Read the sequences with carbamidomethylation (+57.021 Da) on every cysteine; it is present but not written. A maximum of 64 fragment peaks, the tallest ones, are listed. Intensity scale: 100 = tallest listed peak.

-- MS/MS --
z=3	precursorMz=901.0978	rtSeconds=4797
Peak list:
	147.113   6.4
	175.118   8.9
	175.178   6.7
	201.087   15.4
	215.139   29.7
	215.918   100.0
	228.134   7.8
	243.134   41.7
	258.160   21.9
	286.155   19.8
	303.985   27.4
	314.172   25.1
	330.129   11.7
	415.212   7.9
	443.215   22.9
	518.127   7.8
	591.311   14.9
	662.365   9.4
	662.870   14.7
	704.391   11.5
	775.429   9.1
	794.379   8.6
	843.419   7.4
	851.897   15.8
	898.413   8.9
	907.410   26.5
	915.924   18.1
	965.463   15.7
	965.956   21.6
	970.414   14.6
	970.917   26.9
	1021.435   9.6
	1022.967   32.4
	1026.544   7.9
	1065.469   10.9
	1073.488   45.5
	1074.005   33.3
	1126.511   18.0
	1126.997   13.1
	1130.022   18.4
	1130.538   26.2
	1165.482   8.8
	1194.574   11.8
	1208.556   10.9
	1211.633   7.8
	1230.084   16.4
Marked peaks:
175.118,y1
591.311,y5
704.391,y6
775.429,y7
1026.544,y9
1211.633,y11
794.379,y14++
851.897,y15++
915.924,y16++
965.463,y17++
1022.967,y18++
1073.488,y19++
1130.022,y20++
1194.574,y21++
1230.084,y22++
243.134,b2
314.172,b3
443.215,b4
286.155,y2-H2O
907.410,y16-NH3++
215.139,a2
201.087,EA internal
228.134,VQ internal
330.129,EAE internal
Candidates: {"LEAELTDVQDDNFNANHALSSLER": "99%"}
Elemental formula: C113H177N33O44; Calculated monoisotopic mass: 2700.2627 Da; Share of listed intensity explained: 52%; Bonds covered: 15 of 23; Precursor neutral mass: 2700.272 Da; Residues the ladder does not order: L1-E2, D11-F13, N14-A15, N16-H17, S20-E23

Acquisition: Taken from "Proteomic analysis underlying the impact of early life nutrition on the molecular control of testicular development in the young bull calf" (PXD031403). Biological source: Bos taurus. Sample conditions: material: testes parenchyma. Protein digestion was performed with trypsin. Instrument: Q Exactive (fragmentation by HCD).